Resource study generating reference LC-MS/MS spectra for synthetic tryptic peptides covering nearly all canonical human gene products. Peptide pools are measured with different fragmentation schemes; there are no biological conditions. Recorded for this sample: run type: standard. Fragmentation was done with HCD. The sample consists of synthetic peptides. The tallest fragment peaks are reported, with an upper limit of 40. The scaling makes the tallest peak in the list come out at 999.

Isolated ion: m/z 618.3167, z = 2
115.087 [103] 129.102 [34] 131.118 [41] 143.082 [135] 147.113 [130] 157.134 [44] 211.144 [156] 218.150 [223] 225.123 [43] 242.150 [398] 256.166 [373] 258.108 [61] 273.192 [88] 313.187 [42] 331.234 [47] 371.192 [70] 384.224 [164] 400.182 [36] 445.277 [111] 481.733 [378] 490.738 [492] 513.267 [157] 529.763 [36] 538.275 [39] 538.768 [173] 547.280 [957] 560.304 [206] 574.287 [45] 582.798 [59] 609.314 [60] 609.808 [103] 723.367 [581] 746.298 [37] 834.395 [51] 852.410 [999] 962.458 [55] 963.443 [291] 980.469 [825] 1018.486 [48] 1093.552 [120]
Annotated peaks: 147.113 = y1 +K; 218.150 = y2 +A; 331.234 = y3 +I; 445.277 = y4 +N; 560.304 = y5 +D; 723.367 = y6 +Y; 852.410 = y7 +E; 980.469 = y8 +Q; 490.738 = y8^2; 1093.552 = y9 +I; 547.280 = y9^2; 582.798 = y10^2 +A; 143.082 = b2 +AA; 256.166 = b3 +I; 384.224 = b4 +Q; 513.267 = b5 +E; 1018.486 = b9; 129.102 = y1-18; 834.395 = y7-18; 962.458 = y8-18; 963.443 = y8-17; 481.733 = y8-18^2; 538.275 = y9-18^2; 538.768 = y9-17^2; 574.287 = y10-17^2; 115.087 = a2; 609.314 = parent-18^2; 609.808 = parent-17^2; 242.150 = int. IQ; 258.108 = int. QE; 313.187 = int. AIQ; 371.192 = int. IQE
First choice: AAIQEYDNIAK
Est. probability: 99%
Precursor mass error: -0.4 ppm
Cleavages seen: 10 of 10
Observed mass: 1234.619 Da
Residues whose order the peaks leave open: none